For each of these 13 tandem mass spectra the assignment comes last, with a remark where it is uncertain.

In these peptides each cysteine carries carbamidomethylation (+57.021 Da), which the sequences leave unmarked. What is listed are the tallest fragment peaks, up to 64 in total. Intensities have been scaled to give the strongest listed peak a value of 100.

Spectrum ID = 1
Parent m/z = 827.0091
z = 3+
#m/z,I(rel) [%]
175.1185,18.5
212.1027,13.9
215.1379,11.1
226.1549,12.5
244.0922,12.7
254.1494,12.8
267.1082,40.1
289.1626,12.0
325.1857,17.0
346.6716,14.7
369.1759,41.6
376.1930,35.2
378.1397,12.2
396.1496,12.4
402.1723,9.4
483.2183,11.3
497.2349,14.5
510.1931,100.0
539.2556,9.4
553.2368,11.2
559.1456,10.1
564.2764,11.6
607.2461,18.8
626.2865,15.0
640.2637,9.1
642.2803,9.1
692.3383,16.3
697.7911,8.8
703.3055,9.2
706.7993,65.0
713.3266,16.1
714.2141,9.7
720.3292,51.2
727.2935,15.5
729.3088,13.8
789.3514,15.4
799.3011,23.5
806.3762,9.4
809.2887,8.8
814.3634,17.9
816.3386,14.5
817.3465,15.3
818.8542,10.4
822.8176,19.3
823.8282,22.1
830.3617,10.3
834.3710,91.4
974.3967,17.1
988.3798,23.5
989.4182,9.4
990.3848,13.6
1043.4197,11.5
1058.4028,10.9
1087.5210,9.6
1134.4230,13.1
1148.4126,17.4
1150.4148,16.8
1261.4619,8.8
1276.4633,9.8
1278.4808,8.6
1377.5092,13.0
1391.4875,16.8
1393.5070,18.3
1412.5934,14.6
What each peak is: nothing assigned
Plausible peptides: no confident match

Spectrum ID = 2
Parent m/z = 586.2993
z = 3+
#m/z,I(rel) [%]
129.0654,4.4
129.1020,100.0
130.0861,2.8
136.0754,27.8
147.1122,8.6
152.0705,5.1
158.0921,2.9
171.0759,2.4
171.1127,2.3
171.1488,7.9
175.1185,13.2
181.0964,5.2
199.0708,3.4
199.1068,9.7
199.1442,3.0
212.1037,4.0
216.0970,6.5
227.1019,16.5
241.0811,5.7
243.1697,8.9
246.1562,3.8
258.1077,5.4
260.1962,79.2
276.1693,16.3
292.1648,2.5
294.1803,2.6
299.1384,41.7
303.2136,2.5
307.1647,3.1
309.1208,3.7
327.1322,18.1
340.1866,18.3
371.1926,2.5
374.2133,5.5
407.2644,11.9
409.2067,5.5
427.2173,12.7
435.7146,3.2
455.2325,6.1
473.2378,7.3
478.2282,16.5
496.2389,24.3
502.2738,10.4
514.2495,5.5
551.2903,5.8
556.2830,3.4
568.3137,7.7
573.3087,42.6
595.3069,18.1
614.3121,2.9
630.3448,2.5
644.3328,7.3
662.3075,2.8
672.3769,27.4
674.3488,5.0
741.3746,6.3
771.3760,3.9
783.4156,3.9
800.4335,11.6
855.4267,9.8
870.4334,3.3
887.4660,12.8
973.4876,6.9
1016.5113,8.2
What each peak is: nothing assigned
Plausible peptides: unknown

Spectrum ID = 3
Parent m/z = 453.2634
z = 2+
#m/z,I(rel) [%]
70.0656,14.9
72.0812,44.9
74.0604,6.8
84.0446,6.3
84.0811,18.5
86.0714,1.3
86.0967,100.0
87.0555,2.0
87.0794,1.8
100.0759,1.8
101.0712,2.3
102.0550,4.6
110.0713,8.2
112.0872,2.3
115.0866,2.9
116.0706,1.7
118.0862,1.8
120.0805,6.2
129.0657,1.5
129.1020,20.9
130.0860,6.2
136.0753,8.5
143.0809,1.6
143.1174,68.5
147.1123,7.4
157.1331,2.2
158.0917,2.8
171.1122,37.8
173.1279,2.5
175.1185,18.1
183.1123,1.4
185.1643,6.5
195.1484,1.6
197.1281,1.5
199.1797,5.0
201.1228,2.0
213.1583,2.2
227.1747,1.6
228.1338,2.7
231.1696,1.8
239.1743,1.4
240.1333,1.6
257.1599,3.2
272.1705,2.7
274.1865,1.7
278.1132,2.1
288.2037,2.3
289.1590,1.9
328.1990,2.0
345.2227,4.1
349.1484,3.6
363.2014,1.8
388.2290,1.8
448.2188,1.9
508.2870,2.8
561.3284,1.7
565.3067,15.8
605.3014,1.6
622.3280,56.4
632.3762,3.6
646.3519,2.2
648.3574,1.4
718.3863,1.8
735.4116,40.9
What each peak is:
- y1 +R, 175.1185
- y2 +V, 274.1865
- y3 +A, 345.2227
- y4 +Y, 508.2870
- y5 +G, 565.3067
- y6 +G, 622.3280
- y7 +L, 735.4116
- b2 +AV, 171.1122
- y1-NH3, 158.0917
- y2-NH3, 257.1599
- y3-NH3, 328.1990
- y6-NH3, 605.3014
- y7-NH3, 718.3863
- a2, 143.1174
- internal VL-CO, 185.1643
- internal VL, 213.1583
- internal LGG, 228.1338
- internal GGY, 278.1132
- internal GGYA, 349.1484
- imm(V), 72.0812
- imm(L/I), 86.0967
- imm(R-NH3), 112.0872
- imm(Y), 136.0753
Plausible peptides:
#1 AVLGGYAVR, 0.99
Mass error: -0.9 ppm

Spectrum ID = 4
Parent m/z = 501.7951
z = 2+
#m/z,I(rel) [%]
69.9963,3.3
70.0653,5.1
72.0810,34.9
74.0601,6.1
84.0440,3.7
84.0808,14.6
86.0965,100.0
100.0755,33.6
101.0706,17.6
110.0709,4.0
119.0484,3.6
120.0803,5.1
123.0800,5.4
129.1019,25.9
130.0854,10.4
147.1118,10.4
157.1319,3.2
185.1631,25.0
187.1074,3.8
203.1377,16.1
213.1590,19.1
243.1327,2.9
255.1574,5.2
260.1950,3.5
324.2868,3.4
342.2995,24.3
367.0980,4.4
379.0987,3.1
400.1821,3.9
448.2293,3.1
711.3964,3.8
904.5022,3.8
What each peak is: nothing assigned
Plausible peptides: no peptide assigned

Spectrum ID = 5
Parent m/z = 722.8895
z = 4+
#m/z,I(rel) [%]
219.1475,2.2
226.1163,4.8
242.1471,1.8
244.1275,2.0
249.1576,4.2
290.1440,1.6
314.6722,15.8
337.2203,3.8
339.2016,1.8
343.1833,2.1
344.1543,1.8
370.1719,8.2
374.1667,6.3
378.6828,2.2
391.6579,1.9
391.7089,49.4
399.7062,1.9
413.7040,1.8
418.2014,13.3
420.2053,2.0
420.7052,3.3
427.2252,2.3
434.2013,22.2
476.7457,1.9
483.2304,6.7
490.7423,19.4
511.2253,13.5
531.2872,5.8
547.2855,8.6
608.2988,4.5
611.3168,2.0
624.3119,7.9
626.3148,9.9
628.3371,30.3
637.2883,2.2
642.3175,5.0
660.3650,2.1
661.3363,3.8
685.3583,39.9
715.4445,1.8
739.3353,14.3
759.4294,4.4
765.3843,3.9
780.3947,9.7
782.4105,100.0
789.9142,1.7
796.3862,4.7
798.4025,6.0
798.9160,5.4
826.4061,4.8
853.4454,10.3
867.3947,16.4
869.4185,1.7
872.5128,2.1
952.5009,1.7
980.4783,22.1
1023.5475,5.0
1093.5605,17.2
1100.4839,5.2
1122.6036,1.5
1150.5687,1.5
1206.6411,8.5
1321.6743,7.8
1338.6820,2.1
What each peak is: nothing assigned
Plausible peptides: unassigned

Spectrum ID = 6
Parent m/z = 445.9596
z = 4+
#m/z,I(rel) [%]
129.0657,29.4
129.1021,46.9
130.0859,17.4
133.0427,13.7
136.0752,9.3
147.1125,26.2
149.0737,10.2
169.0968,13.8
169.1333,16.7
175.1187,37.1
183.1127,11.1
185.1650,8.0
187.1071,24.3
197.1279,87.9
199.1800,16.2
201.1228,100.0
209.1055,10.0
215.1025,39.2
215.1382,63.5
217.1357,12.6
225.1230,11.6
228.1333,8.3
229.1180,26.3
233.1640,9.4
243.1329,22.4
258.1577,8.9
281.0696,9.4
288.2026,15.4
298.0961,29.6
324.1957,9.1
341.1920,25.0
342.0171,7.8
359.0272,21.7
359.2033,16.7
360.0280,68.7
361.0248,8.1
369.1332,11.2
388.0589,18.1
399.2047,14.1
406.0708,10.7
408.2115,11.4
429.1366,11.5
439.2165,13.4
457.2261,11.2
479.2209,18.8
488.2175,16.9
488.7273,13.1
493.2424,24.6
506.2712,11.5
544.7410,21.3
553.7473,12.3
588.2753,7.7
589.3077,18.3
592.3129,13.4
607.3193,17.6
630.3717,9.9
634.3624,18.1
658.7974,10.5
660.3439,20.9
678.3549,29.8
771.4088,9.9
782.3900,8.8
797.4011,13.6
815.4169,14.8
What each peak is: nothing assigned
Plausible peptides: unidentified

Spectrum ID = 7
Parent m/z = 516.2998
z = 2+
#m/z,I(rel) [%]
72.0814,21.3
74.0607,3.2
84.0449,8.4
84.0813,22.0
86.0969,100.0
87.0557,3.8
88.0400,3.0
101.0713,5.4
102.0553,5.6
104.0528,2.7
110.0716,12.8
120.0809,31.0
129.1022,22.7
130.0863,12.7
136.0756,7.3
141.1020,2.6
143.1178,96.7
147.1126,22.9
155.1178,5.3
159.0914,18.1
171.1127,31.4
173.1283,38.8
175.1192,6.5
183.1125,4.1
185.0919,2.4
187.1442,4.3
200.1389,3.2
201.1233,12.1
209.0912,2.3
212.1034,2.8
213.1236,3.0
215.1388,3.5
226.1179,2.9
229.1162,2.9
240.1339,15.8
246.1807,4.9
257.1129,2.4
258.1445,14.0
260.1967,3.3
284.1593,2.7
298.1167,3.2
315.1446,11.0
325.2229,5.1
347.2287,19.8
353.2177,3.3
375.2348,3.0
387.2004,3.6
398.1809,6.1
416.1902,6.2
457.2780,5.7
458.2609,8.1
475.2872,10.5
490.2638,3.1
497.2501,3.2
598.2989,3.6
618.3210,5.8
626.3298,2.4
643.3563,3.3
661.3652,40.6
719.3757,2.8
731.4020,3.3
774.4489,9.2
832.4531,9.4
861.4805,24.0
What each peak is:
- y1 +K, 147.1126
- y2 +V, 246.1807
- y3 +T, 347.2287
- y4 +Q, 475.2872
- y5 +W, 661.3652
- y6 +L, 774.4489
- y7 +S, 861.4805
- b2 +GL, 171.1127
- b3 +S, 258.1445
- y1-H2O, 129.1022
- y1-NH3, 130.0863
- y4-H2O, 457.2780
- y4-NH3, 458.2609
- y5-H2O, 643.3563
- b3-H2O, 240.1339
- b4-H2O, 353.2177
- a2, 143.1178
- internal LS-CO, 173.1283
- internal LS-H2O, 183.1125
- internal LS, 201.1233
- internal WQ, 315.1446
- internal SLW, 387.2004
- internal WQT-H2O, 398.1809
- internal WQT, 416.1902
- imm(V), 72.0814
- imm(T), 74.0607
- imm(Q-NH3), 84.0449
- imm(K-NH3), 84.0813
- imm(L/I), 86.0969
- imm(Q), 101.0713
- imm(W), 159.0914
Plausible peptides:
#1 GLSLWQTVK, 0.98
Mass error: +3.8 ppm

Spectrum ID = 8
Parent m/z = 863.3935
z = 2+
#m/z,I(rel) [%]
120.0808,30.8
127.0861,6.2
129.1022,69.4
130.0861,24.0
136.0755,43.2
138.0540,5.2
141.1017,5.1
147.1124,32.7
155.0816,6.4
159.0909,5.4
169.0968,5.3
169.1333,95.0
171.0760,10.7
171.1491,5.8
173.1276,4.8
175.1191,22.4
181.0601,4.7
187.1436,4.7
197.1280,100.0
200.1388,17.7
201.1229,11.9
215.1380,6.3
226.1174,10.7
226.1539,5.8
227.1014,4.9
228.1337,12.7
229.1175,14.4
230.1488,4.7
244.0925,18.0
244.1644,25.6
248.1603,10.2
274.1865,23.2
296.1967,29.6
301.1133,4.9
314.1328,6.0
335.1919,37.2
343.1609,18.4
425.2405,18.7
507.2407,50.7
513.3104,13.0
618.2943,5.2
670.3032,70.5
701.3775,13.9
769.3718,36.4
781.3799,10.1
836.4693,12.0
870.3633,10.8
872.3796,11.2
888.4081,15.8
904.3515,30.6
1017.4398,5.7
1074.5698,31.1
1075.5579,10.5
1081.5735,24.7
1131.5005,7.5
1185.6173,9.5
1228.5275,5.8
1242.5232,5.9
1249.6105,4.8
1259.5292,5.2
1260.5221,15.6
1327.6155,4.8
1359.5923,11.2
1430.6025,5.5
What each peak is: nothing assigned
Plausible peptides: none found

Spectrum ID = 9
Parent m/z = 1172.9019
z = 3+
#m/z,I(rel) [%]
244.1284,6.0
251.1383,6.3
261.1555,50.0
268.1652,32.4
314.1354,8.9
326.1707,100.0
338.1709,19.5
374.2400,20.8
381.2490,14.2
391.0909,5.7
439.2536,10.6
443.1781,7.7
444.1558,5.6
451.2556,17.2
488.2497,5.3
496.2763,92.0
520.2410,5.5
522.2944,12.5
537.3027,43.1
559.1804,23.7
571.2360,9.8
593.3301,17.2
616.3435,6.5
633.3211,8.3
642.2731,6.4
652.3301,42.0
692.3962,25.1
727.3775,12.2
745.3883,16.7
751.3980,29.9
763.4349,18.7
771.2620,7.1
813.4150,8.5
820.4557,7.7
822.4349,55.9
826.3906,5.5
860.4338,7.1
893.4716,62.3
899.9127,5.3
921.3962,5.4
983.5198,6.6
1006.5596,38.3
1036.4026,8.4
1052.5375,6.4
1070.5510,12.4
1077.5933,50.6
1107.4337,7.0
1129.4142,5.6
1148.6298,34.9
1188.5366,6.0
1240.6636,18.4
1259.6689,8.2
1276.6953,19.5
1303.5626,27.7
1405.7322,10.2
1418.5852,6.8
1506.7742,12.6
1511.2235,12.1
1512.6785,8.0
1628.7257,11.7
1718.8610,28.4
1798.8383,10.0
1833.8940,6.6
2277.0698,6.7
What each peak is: nothing assigned
Plausible peptides: unknown

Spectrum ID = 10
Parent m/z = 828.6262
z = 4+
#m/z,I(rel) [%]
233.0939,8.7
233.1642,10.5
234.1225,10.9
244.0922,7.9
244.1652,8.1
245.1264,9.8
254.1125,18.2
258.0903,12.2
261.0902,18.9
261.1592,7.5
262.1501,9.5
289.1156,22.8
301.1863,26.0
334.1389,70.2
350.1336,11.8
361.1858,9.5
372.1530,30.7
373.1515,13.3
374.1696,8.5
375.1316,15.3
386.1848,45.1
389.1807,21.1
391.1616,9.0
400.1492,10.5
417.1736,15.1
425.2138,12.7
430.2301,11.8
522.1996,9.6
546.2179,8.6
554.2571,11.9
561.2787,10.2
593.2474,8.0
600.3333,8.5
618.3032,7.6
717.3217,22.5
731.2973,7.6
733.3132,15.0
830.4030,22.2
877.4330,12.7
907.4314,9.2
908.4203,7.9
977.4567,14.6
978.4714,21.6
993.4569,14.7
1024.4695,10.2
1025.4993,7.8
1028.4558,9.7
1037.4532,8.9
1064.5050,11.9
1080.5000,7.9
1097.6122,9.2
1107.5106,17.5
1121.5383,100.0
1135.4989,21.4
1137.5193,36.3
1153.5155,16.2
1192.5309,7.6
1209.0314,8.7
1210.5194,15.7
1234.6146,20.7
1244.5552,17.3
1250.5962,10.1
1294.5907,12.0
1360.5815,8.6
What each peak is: nothing assigned
Plausible peptides: unidentified

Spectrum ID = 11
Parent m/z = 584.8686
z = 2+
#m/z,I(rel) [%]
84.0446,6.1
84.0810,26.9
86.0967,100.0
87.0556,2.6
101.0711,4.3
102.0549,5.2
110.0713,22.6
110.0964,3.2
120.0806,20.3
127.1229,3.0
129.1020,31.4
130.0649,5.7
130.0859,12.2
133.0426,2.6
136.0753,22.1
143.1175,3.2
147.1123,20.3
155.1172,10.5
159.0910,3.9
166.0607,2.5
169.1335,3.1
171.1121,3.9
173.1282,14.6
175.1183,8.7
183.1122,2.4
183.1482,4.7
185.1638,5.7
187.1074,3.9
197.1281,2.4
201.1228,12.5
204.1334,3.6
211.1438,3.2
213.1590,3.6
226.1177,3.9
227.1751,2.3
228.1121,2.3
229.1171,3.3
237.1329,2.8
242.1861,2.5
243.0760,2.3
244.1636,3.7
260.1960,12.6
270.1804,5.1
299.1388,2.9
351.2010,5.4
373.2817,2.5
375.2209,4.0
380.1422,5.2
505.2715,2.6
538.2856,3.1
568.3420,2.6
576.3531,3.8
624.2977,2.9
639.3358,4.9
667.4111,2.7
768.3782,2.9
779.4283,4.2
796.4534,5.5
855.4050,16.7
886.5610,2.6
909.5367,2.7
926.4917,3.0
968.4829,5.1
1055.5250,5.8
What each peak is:
- y1 +K, 147.1123
- y2 +L, 260.1960
- y3 +L, 373.2817
- b2 +LV, 213.1590
- b3 +G, 270.1804
- b7, 667.4111
- b8 +E, 796.4534
- b9 +L, 909.5367
- y1-H2O, 129.1020
- y1-NH3, 130.0859
- b8-NH3, 779.4283
- a2, 185.1638
- a3, 242.1861
- parent-NH3 2+, 576.3531
- imm(E-H2O), 84.0446
- imm(K-NH3), 84.0810
- imm(L/I), 86.0967
- imm(N), 87.0556
- imm(E), 102.0549
Plausible peptides:
#1 LVGVNLAELLK, 0.70

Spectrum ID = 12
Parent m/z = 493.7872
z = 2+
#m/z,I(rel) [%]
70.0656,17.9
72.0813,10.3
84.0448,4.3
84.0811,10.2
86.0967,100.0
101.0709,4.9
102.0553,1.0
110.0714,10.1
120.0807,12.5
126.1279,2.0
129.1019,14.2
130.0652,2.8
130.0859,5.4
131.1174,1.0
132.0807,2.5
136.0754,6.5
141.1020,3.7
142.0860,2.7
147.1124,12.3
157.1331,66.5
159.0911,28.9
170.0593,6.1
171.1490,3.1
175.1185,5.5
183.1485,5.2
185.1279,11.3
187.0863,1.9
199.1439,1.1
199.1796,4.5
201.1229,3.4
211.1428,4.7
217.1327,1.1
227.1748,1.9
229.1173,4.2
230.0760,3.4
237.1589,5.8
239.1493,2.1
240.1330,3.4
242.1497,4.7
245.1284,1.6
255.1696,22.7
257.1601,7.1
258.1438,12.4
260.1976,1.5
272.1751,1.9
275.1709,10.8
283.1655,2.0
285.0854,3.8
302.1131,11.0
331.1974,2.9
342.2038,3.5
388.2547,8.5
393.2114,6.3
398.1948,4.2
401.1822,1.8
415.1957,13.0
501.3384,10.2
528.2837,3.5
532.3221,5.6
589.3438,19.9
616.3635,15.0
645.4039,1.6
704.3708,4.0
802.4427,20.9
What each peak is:
- y1 +K, 147.1124
- y2 +Q, 275.1709
- y3 +L, 388.2547
- y4 +L, 501.3384
- y5 +D, 616.3635
- y6 +W, 802.4427
- b2 +AL, 185.1279
- y1-H2O, 129.1019
- y1-NH3, 130.0859
- y2-H2O, 257.1601
- y2-NH3, 258.1438
- y6-NH3 2+, 393.2114
- a2, 157.1331
- internal LL-CO, 199.1796
- internal DL-CO, 201.1229
- internal LL, 227.1748
- internal DL, 229.1173
- internal LQ, 242.1497
- internal WD, 302.1131
- internal DLL, 342.2038
- internal LWD, 415.1957
- internal LWDL, 528.2837
- imm(Q-NH3), 84.0448
- imm(K-NH3), 84.0811
- imm(L/I), 86.0967
- imm(Q), 101.0709
- imm(W), 159.0911
Plausible peptides:
#1 ALWDLLQK, 0.95
Mass error: +0.2 ppm

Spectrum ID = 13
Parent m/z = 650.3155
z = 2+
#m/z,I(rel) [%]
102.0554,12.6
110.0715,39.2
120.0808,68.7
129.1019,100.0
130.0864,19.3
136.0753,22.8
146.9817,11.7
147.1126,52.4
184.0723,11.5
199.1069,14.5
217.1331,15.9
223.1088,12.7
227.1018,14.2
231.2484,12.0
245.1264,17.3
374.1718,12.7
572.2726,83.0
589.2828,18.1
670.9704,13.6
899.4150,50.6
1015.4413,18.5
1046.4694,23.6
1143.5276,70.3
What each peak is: nothing assigned
Plausible peptides: no peptide assigned

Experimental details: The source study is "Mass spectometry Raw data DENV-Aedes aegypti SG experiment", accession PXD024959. Species listed for the study: Aedes aegypti and Dengue virus. The study looks for Aedes aegypti salivary gland proteins that bind dengue virus particles. Sucrose-purified DENV2 virions were incubated with or without salivary gland extract, re-purified on a sucrose gradient and analysed by LC-MS/MS in three biological replicates. Candidate binders were then tested by RNAi in cells and mosquitoes. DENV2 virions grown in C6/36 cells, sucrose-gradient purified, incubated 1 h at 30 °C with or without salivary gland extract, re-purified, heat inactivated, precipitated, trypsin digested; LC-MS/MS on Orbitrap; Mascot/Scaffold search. The sample was digested using trypsin.